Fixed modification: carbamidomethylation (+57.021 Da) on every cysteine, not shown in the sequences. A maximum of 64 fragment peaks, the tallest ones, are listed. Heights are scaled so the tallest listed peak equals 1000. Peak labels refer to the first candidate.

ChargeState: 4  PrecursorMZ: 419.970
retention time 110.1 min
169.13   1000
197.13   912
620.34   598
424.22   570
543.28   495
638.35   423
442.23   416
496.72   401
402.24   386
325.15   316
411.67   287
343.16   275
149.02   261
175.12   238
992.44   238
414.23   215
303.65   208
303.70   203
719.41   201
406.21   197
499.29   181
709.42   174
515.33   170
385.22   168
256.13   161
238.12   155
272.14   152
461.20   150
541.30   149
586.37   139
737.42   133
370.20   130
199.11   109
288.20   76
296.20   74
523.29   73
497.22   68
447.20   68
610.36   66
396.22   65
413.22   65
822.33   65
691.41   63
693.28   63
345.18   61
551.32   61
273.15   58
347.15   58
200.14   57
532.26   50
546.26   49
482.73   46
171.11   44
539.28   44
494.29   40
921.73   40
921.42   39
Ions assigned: 175.12 y(1)+ +R; 288.20 y(2)+ +I; 402.24 y(3)+ +N; 515.33 y(4)+ +L; 586.37 y(5)+ +A; 413.22 b(5)+; 693.28 b(7)+ +LE[Cation:Ca]; 822.33 b(8)+ +E; 992.44 b(10)+ +VA; 385.22 y(3)-NH3+; 325.15 b(4)-NH3+
Matches:
  AGNVALEEVAVALNIR and a calcium ion in place of two protons (+37.947 Da), position not fixed by the fragments [90%]
Protein: 2-isopropylmalate synthase (leuA, A0AAX1K392); Measured neutral mass: 1675.851 Da

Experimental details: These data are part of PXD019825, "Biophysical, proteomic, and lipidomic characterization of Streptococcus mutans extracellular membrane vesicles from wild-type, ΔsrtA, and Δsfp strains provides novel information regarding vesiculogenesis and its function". This sample is of Streptococcus mutans serotype C origin. Sample details: material: cytoplasmic membrane; medium: Terleckyj defined medium; genotype: wild type. Digestion was done with trypsin. Mass spectrometer used: Q Exactive HF.